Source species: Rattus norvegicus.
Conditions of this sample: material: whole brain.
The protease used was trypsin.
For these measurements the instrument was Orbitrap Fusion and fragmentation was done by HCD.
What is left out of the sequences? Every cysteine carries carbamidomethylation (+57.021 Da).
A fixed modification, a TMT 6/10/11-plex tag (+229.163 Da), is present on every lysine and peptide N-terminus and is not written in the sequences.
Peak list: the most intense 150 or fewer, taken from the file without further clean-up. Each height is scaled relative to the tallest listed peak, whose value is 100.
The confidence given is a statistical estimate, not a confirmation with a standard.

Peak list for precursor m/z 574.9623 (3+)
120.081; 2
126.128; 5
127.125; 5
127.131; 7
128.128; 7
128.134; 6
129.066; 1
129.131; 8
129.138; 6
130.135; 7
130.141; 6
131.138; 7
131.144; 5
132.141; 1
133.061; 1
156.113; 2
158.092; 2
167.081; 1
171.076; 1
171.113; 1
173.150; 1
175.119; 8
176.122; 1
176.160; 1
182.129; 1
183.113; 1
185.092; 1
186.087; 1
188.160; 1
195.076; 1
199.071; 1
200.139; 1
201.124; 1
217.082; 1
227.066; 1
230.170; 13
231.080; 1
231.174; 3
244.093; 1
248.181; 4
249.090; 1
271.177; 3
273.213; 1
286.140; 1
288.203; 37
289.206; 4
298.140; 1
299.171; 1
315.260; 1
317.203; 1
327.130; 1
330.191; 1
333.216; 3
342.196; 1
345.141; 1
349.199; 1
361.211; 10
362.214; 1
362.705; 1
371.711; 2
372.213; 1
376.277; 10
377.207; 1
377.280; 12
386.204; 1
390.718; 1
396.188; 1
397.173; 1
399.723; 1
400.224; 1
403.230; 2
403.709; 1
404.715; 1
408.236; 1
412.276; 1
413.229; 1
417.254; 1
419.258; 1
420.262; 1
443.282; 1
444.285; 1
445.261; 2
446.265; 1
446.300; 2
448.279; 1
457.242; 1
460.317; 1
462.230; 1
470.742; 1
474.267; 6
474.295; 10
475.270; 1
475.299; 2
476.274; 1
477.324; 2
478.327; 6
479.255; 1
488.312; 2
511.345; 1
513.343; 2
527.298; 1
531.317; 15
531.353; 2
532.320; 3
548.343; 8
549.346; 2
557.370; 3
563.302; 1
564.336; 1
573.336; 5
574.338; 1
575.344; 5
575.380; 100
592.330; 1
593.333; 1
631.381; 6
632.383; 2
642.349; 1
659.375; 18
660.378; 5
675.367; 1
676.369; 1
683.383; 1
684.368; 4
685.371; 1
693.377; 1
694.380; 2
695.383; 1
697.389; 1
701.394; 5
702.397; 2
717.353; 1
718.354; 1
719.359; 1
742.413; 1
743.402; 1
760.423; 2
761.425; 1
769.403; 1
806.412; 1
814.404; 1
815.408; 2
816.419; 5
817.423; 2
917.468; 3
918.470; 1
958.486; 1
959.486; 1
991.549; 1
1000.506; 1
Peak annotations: y2 at 288.20; b4 at 659.38; b3 at 531.32; tag ion at 230.17; b2 at 474.30; b1 at 361.21; tag reporter at 129.13; y1 at 175.12; tag reporter at 131.14; tag reporter at 127.13; tag reporter at 128.13; tag reporter at 130.14; tag reporter at 129.14; tag reporter at 128.13; tag reporter at 130.14; y4 at 474.27; a4 at 631.38; b4 13C at 660.38; tag reporter at 127.13; tag reporter at 131.14; y6 at 701.39; y5 at 573.34; tag reporter at 126.13; y7 at 816.42; y2 13C at 289.21; y6-NH3 at 684.37; y2-NH3 at 271.18; y8 at 917.47; tag ion 13C at 231.17; b3 13C at 532.32; a1 at 333.22; y1-NH3 at 158.09; y3 at 403.23; y6 13C at 702.40; a4 13C at 632.38; b2 13C at 475.30; a2 at 446.30; y7 13C at 817.42; y8 13C at 918.47; int(DQ) at 244.09; y5 13C at 574.34; b1 13C at 362.21; b5 at 806.41; y6-H2O at 683.38; y6-NH3 13C at 685.37; b7-CH4SO at 958.49; b5-CH4SO at 742.41; b4-NH3 at 642.35; int(TD-H2O) at 199.07; y4 13C at 475.27; int(VAD) at 286.14; y3-NH3 at 386.20; y4-NH3 at 457.24; int(M[Oxidation]T) at 249.09; int(TD) at 217.08; int(TDQ) at 345.14; int(M[Oxidation]T-H2O) at 231.08; tag reporter 13C at 132.14; int(GQ) at 186.09; b7-CH4SO 13C at 959.49; int(LG) at 171.11; int(TDQ-H2O) at 327.13; int(LGQ) at 299.17; y9-CH4SO at 1000.51; y6-H2O^2 at 342.20; y1 13C at 176.12
Peptide: MLGQM[Oxidation]TDQVADLR 99%
Elemental formula: C68[13C]4H124N19[15N]O24S2 | Monoisotopic mass: 1721.8643 Da | Matched intensity: 56% | Bond coverage: 12 of 12 | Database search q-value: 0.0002 | Protein match: Vinculin (Vcl, P85972) | Location: 327-339 | Species: Rattus norvegicus | Neutral mass: 1721.865 Da | Stretches of unproven order: none